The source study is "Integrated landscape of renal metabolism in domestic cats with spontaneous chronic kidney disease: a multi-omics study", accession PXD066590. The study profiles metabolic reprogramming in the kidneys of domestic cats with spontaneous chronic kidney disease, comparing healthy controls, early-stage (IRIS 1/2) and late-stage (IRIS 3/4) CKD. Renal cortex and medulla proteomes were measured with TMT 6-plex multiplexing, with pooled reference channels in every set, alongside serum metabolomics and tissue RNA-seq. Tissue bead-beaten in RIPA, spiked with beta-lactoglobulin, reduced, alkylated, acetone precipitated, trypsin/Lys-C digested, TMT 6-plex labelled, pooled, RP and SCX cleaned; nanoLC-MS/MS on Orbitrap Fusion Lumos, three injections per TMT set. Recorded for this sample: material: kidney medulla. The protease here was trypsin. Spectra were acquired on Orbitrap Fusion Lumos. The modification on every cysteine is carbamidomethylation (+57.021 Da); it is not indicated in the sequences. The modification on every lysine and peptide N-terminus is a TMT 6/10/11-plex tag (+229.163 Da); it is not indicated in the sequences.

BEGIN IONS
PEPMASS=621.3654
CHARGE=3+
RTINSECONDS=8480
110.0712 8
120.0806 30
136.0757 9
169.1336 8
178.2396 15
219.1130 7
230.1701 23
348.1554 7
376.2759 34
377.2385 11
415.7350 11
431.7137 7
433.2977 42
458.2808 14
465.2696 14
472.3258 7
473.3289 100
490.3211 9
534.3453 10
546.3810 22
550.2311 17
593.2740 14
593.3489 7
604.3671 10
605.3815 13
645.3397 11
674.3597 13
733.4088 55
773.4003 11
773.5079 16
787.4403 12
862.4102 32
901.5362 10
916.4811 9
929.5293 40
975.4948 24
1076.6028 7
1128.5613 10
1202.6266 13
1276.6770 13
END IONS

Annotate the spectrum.
120.0806 is imm. F, 219.1130 is int FA, 230.1701 is intact tag, 348.1554 is int FAE, 376.2759 is y1+, 458.2808 is y6-H2O++, 473.3289 is y2+, 604.3671 is b3+, 733.4088 is b4+, 901.5362 is a6+, 929.5293 is b6+, 1076.6028 is b7+, 1276.6770 is b9+

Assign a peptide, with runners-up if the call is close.
VFQEPVFAEIPK
Posterior probability: 98%
Not ruled out: -
Further peaks fit a co-eluting peptide: TIDDLEETLASAK, 3+, precursor 622.02. Ions: 534.3453 is y3+, 605.3815 is y4+, 674.3597 is b4+, 787.4403 is b5+, 916.4811 is b6+